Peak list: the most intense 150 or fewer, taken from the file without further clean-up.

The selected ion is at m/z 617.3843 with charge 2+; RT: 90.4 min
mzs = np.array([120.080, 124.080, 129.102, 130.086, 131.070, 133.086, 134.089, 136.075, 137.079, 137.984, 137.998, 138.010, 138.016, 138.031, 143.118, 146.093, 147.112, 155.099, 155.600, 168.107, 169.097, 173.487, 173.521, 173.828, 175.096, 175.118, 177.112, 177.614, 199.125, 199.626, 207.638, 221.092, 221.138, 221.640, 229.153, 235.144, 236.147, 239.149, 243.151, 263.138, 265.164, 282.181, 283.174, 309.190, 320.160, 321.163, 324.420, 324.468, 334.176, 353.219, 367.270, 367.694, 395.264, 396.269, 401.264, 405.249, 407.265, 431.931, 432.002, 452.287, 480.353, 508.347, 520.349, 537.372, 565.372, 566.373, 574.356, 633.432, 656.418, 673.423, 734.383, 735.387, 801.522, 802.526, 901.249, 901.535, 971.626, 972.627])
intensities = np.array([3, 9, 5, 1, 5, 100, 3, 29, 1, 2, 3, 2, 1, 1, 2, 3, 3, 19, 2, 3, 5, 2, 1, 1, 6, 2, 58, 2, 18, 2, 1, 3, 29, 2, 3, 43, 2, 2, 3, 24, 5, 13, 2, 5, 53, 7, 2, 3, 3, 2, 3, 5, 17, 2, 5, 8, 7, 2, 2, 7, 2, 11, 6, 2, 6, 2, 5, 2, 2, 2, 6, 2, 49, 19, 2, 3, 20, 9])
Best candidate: VYGLPALILFK 0.99
Theoretical neutral mass: 1232.7533 Da
Matched intensity: 47%
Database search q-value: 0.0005
Order not fixed by the main ion series: V1-Y2, P5-A6, L9-F10
Matched peaks: 147.112 -> y1 | 407.265 -> y3 | 520.349 -> y4 | 633.432 -> y5 | 801.522 -> y7 | 401.264 -> y7^2 | 971.626 -> y9 | 263.138 -> b2 | 320.160 -> b3 | 129.102 -> y1-H2O | 130.086 -> y1-NH3 | 235.144 -> a2 | 282.181 -> internal-LPA | 334.176 -> internal-YGL | 395.264 -> internal-LPAL | 508.347 -> internal-PALIL | 120.080 -> immonium F | 136.075 -> immonium Y | 137.079 -> immonium Y iso1 | 236.147 -> a2 iso1 | 321.163 -> b3 iso1 | 396.269 -> internal-LPAL iso1 | 802.526 -> y7 iso1 | 972.627 -> y9 iso1

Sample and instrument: Species of origin: Triticum aestivum. Sample details: material: leaf. Digestion: trypsin. The instrument in this experiment was Orbitrap Fusion.